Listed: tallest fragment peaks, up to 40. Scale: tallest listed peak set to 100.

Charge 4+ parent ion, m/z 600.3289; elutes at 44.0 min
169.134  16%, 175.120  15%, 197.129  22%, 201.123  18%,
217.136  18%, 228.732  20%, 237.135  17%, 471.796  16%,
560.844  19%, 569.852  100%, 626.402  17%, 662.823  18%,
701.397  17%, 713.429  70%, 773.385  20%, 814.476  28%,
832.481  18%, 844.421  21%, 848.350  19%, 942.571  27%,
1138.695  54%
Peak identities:
  175.120 y1 +R
  713.429 y6
  814.476 y7 +T
  942.571 y8 +K
  471.796 y8^2
  1138.695 y10 +PV
  569.852 y10^2
  626.402 y11^2 +I
  848.350 b8
  560.844 y10-18^2
  217.136 a2
  169.134 int PV-28
  197.129 int PV
  201.123 int LS
Candidates: {"PFDSTNADLSVIPVKTPAELKR": "90%"}
Mods: none | Chemical formula: C107H176N28O34 | Monoisotopic mass: 2397.2904 Da | Backbone bonds with an ion: 7 of 21 | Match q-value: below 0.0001 | Source protein: Bacterial ceramide synthase (bcerS, A0A0H3C8X0) | Location: 2-23 | Species: Caulobacter vibrioides | Observed mass: 2397.286 Da | Order taken from the database: P1-D8, L9-V11, P13-V14, P17-K21

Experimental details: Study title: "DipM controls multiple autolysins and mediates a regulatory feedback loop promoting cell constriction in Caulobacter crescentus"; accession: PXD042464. The sample analysed here came from Caulobacter vibrioides. Experimental condition: strain: NA1000 derivative; material: cells; extract: anti-FLAG co-immunoprecipitation after formaldehyde crosslinking. Digestion was done with trypsin. Data were collected with HCD fragmentation on Q Exactive Plus.